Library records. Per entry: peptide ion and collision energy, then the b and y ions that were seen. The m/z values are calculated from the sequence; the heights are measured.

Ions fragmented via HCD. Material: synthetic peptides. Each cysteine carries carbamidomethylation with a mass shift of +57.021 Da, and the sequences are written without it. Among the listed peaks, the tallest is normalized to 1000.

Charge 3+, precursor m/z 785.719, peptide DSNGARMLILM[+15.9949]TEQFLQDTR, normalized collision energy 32
958.477[1000] <b9>
779.405[727] <y6>
276.167[688] <y2>
907.463[617] <y7>
1071.562[556] <b10>
632.336[469] <y5>
845.393[444] <b8>
519.252[387] <y4>
1137.553[375] <y9>
1036.506[313] <y8>
391.194[277] <y3>
175.119[214] <y1>
601.269[146] <b6>
479.742[133] <b9^2>
862.411[121] <b15^2>
423.200[120] <b8^2>
732.309[110] <b7>
1284.589[87] <y10>
609.802[87] <b11^2>

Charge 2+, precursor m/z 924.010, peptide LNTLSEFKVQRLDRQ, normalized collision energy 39
228.134[1000] <b2>
303.178[743] <y2>
329.182[722] <b3>
147.076[179] <y1>
531.289[107] <y4>
1318.723[79] <y10>
1544.843[73] <b13>
595.344[68] <y9^2>

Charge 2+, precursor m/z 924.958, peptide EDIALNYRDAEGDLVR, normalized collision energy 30
802.923[1000] <y14^2>
387.271[328] <y3>
175.119[218] <y1>
759.400[187] <y7>
1462.645[154] <b13>
1290.596[149] <b11>
1090.516[145] <b9>
559.320[117] <y5>
860.437[106] <y15^2>
358.161[73] <b3>
874.427[63] <y8>
731.826[33] <b13^2>
245.077[33] <b2>
1674.797[29] <b15>
429.198[23] <b4>
597.299[19] <y10^2>

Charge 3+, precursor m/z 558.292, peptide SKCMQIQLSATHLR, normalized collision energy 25
684.379[1000] <y6>
729.371[688] <y12^2>
797.463[507] <y7>
216.134[321] <b2>
342.693[308] <y6^2>
597.347[285] <y5>
526.310[271] <y4>
635.264[266] <b5>
438.707[261] <b7^2>
876.407[255] <b7>
748.348[248] <b6>
649.356[212] <y11^2>
175.119[203] <y1>
925.521[193] <y8>
399.235[139] <y7^2>
374.678[89] <b6^2>
425.262[81] <y3>
495.249[74] <b8^2>
376.165[73] <b3>
299.177[67] <y5^2>
519.806[67] <y9^2>
989.491[58] <b8>
318.136[41] <b5^2>

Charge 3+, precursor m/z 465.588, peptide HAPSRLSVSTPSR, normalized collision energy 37
593.831[1000] <y11^2>
209.103[486] <b2>
629.349[467] <y12^2>
175.119[152] <y1>
547.283[117] <y5>
733.384[117] <y7>
846.468[114] <y8>
359.204[64] <y3>
646.352[54] <y6>
545.304[33] <y10^2>
460.251[27] <y4>
501.788[20] <y9^2>
306.156[18] <b3>
375.206[12] <b7^2>
275.148[12] <b5^2>
262.151[11] <y2>
468.257[11] <b9^2>
848.474[9] <b8>
567.307[5] <b11^2>
518.780[5] <b10^2>
180.106[4] <y3^2>
393.188[3] <b4>

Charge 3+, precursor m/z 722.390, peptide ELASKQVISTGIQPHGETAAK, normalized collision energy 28
810.410[1000] <y8>
405.709[317] <y8^2>
938.469[172] <y9>
705.373[160] <y14^2>
713.358[144] <y7>
1114.610[138] <b11>
576.299[135] <y6>
648.831[131] <y13^2>
756.425[118] <b7>
962.018[117] <y19^2>
818.936[107] <y16^2>
754.907[103] <y15^2>
147.113[101] <y1>
243.134[95] <b2>
869.509[93] <b8>
926.500[90] <y18^2>
882.984[89] <y17^2>
557.809[81] <b11^2>
1010.029[74] <b20^2>
657.357[69] <b6>
1227.694[62] <b12>
605.315[61] <y12^2>
554.791[60] <y11^2>
1108.575[59] <y11>
469.738[54] <y9^2>
390.235[48] <y4>
529.298[48] <b5>
357.182[47] <y7^2>
1296.654[46] <y13>
1355.753[44] <b13>
956.541[44] <b9>
614.351[42] <b12^2>
218.150[40] <y2>
974.510[40] <b19^2>
401.203[36] <b4>
795.436[35] <b15^2>
1057.589[35] <b10>
314.171[33] <b3>
888.468[29] <b17^2>
526.280[29] <y10^2>
678.380[15] <b13^2>
1051.553[14] <y10>
289.187[12] <y3>

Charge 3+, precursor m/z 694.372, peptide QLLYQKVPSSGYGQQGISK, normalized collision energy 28
604.799[1000] <y12^2>
1208.591[758] <y12>
717.389[475] <y7>
920.484[413] <y17^2>
242.150[308] <b2>
863.942[246] <y16^2>
937.474[238] <y9>
234.145[215] <y2>
718.381[202] <y14^2>
1024.506[162] <y10>
355.234[154] <b3>
782.410[143] <y15^2>
1111.538[142] <y11>
147.113[128] <y1>
880.452[114] <y8>
532.309[112] <y5>
873.519[99] <b7>
924.486[97] <b17^2>
654.333[85] <y13^2>
660.367[84] <y6>
404.250[72] <y4>
440.730[33] <y8^2>
775.404[31] <b14^2>
518.297[28] <b4>
1307.659[26] <y13>
646.356[26] <b5>

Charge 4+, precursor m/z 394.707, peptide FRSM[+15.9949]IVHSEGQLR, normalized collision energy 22
288.203[1000] <y2>
476.917[911] <y12^3>
519.788[469] <y9^2>
580.779[464] <b10^2>
463.246[437] <y8^2>
473.283[418] <y4>
391.209[390] <b3>
413.712[329] <y7^2>
538.244[314] <b4>
175.119[243] <y1>
269.626[243] <b4^2>
304.177[230] <b2>
689.358[202] <y6>
552.269[176] <b9^2>
636.822[170] <y11^2>
416.262[162] <y3>
444.231[162] <b7^2>
368.515[160] <b9^3>
424.884[155] <y11^3>
644.809[131] <b11^2>
487.747[121] <b8^2>
152.592[116] <b2^2>
345.182[90] <y6^2>
750.397[89] <b6>
602.326[75] <y5>
387.522[74] <b10^3>
651.328[70] <b5>
826.417[51] <y7>
296.490[49] <b7^3>
326.168[39] <b5^2>
325.501[36] <b8^3>
144.605[36] <y2^2>
593.306[28] <y10^2>
887.456[26] <b7>
375.702[24] <b6^2>
208.634[19] <y3^2>
196.108[17] <b3^2>